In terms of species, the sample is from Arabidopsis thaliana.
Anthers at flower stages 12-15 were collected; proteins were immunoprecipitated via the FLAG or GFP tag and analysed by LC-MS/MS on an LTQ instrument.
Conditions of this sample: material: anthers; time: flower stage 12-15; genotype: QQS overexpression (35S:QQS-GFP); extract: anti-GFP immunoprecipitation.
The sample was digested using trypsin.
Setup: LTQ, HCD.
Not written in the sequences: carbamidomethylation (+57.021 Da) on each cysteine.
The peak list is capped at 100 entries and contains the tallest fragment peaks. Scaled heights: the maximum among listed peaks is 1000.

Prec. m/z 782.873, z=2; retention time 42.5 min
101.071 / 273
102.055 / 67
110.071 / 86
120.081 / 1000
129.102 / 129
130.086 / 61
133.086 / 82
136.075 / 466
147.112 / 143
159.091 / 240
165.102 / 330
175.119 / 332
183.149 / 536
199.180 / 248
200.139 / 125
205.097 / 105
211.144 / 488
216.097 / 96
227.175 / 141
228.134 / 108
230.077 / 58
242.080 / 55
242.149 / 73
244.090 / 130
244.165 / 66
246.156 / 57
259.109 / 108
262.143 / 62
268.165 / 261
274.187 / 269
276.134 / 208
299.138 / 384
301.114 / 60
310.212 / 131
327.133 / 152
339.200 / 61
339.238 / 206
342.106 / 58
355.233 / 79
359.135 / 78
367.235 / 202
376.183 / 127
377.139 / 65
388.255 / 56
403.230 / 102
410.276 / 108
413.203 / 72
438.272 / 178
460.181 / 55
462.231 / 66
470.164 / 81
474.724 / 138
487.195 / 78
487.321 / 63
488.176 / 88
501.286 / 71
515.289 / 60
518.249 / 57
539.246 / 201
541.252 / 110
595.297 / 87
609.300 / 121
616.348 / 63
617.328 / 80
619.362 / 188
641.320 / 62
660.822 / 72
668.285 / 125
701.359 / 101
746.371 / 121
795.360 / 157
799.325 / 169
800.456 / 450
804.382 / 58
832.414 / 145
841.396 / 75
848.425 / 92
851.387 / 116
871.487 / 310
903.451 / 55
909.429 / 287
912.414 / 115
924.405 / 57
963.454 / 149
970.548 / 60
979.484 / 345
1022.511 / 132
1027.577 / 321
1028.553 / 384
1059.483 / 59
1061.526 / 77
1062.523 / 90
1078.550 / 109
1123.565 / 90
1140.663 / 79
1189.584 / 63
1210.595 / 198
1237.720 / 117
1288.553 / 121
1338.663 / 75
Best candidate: WGDQVFSENLDVR (high, 99%)
Elemental formula: C69H101N19O23 | Intensity explained: 22% | Measured neutral mass: 1563.731 Da | Order not shown by the fragments: W1-D3, S7-D11
Assigned peaks: 175.119 y1 +R, 274.187 y2 +V, 832.414 y7, 979.484 y8 +F, 1078.550 y9 +V, 359.135 b3 +WGD, 487.195 b4 +Q, 1061.526 y9-NH3, 1189.584 y10-NH3, 595.297 y10-NH3^2+, 470.164 b4-NH3, 101.071 Q immonium, 102.055 E immonium, 120.081 F immonium, 159.091 W immonium, 1062.523 y9-NH3 M+1
Looks chimeric with: LLQSTIYEVDLDR, 2+, precursor 782.92. Ions: 227.175 b2, 355.233 b3, 403.230 y3, 617.328 y5, 746.371 y6, 909.429 y7, 1022.511 y8, 1123.565 y9, 1210.595 y10